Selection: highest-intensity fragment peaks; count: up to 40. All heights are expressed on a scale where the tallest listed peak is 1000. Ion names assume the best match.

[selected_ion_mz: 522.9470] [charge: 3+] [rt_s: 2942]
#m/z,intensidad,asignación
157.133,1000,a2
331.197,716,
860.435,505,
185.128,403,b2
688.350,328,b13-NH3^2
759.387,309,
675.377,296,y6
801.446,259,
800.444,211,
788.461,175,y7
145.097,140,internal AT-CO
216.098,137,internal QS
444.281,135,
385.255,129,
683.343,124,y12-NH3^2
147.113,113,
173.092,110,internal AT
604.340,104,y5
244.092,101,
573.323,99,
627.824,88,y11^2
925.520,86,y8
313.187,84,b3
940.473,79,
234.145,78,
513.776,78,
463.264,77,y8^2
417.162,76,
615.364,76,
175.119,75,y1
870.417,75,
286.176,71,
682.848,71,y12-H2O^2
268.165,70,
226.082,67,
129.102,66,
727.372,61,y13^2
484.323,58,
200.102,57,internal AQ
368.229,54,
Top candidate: LAQAEEHLATLQSR, 99%
Chemical formula: C66H111N21O23
Calculated mass: 1565.8162 Da
Mass error: +1.9 ppm
Backbone bonds with an ion: 8 of 13
Precursor neutral mass: 1565.819 Da
Further peaks fit a co-eluting peptide: ALTADELPSK, charge 2, m/z 522.78; its peaks: y1 147.113, y2 234.145, b3 286.176, y3 331.197, y4 444.281, y5 573.323, y7 759.387, y8 860.435

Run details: This one is from Marchantia polymorpha. The proteins were cleaved with trypsin. MS instrument: Orbitrap Exploris 480 | fragmentation: HCD.